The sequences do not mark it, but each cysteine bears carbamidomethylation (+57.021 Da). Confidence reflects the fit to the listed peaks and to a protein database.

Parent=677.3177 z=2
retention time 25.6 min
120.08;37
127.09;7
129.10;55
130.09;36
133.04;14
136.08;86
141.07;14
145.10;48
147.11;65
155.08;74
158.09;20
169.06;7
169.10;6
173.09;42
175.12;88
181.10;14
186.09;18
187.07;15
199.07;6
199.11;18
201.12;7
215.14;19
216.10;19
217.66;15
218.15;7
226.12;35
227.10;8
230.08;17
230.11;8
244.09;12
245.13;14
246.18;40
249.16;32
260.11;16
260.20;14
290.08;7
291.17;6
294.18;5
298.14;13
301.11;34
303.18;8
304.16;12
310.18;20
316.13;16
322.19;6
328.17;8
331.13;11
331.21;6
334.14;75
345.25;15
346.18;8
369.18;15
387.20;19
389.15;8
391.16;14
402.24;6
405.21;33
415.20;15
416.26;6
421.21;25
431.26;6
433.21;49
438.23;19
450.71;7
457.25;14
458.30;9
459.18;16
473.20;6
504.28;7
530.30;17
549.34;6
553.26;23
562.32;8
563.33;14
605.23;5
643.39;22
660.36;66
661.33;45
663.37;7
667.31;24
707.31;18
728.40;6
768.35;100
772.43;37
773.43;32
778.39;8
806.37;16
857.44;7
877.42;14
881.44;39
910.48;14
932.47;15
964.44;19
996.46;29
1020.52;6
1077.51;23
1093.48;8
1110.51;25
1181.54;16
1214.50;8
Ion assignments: 147.11 = y1 +K | 310.18 = y2 +Y | 438.23 = y3 +Q | 553.26 = y4 +D | 667.31 = y5 +N | 768.35 = y6 +T | 881.44 = y7 +I | 996.46 = y8 +D | 1110.51 = y9 +N | 1181.54 = y10 +A | 173.09 = b2 +AT | 473.20 = b5 +AND | 129.10 = y1-H2O | 130.09 = y1-NH3 | 421.21 = y3-NH3 | 1093.48 = y9-NH3 | 155.08 = b2-H2O | 226.12 = b3-H2O | 145.10 = a2 | 301.11 = internal AND | 459.18 = internal TNDQ | 136.08 = imm. Y
Putative peptide: ATANDITNDQYK (99%)
Error: +0.0 ppm
Explained intensity: 39%
Bond coverage: 10 of 11
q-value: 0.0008
Specificity: one end was not made by the enzyme

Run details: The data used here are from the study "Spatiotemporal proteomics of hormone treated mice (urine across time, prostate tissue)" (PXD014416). The origin of the sample is Mus musculus. Sample details: material: prostate; treatment: untreated; time: 8 weeks. Digestion of the proteins employed trypsin. Mass spectrometer Q Exactive, fragmentation HCD.